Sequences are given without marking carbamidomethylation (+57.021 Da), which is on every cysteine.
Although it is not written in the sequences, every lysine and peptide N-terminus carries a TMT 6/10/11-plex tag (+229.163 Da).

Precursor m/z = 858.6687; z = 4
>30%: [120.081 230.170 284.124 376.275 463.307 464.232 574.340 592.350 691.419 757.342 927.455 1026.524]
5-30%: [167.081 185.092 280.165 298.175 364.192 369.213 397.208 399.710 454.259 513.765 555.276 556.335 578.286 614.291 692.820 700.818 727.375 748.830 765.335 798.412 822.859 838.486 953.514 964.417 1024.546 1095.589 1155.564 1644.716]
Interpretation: no peptide assigned
Precursor neutral mass: 3430.646 Da

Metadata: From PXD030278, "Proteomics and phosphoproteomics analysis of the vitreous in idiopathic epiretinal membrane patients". The specimen is from Homo sapiens. Recorded for this sample: material: vitreous humor. The proteins had been digested by trypsin. Instrument: Orbitrap Exploris 480, HCD.